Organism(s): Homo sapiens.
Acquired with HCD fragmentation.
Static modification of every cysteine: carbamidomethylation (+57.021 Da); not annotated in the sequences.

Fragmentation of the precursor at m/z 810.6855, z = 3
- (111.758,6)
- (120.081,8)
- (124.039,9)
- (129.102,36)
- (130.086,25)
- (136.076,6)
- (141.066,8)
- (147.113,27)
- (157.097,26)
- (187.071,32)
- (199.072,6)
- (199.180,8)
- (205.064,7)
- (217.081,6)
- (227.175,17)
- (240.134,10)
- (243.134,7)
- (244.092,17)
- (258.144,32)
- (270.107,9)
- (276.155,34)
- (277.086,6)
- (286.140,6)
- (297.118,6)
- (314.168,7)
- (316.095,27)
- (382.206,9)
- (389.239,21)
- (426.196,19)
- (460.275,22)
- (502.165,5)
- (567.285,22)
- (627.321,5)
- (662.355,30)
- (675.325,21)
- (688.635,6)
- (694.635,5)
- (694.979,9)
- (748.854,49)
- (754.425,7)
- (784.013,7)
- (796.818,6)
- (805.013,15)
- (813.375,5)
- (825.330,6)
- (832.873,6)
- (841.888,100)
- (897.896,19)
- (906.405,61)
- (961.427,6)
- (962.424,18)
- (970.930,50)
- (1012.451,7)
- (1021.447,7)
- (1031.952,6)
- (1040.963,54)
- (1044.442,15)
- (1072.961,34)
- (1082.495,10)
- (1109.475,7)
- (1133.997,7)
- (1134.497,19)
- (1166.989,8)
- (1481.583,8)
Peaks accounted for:
147.113  y1 +K
276.155  y2 +E
389.239  y3 +L
460.275  y4 +A
662.355  y6 +MA
567.285  y10^2+
675.325  y12^2+ +SE
748.854  y13^2+ +F
813.375  y14^2+ +E
841.888  y15^2+ +G
906.405  y16^2+ +E
970.930  y17^2+ +E
1044.442  y18^2+ +M(ox)
1072.961  y19^2+ +G
157.097  b2 +VG
286.140  b3 +E
130.086  y1-NH3
832.873  y15-H2O^2+
897.896  y16-NH3^2+
962.424  y17-NH3^2+
1012.451  y18-CH4SO^2+
1040.963  y19-CH4SO^2+
426.196  b5-CH4SO
129.102  a2
258.144  a3
805.013  prec-NH3^3+
187.071  int. GE
199.072  int. SE-H2O
205.064  int. GM(ox)
217.081  int. SE
243.134  int. LE
244.092  int. GEG
277.086  int. M(ox)E
120.081  Imm-F
Peptide call: VGEGM(ox)EEGEFSEAREDMAALEK
How sure: almost certain, 99%
Monoisotopic mass: 2429.0363 Da
Error: -0.7 ppm
Share of listed intensity explained: 77%
Order not fixed by the main ion series: V1-G2, S11-E12, A13-D16, M17-A18